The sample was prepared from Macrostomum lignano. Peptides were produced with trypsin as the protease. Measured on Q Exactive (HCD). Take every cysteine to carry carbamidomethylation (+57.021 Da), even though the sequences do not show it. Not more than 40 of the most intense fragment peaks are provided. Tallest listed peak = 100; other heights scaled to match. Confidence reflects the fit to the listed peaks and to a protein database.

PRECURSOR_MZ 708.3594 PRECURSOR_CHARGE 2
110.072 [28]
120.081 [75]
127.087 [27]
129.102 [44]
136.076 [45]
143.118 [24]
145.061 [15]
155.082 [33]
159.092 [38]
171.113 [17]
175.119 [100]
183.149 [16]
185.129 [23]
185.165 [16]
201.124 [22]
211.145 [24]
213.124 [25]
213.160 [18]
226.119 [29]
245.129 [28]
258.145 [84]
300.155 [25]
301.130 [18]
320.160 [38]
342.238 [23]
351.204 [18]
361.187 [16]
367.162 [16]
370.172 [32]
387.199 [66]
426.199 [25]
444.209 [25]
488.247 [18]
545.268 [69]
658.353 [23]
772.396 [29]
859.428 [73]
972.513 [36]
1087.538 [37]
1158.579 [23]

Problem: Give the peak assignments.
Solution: 175.119 = y1; 387.199 = y3; 488.247 = y4; 545.268 = y5; 658.353 = y6; 772.396 = y7; 859.428 = y8; 972.513 = y9; 1087.538 = y10; 1158.579 = y11; 145.061 = b2; 258.145 = b3; 444.209 = b5; 370.172 = y3-17; 426.199 = b5-18; 143.118 = int. GL-28; 171.113 = int. GL; 185.129 = int. LA; 201.124 = int. LS; 300.155 = int. LAD

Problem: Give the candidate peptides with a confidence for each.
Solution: SGLADLSNIGTPDR
Match probability: 99%

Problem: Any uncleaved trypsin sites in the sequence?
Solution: None present.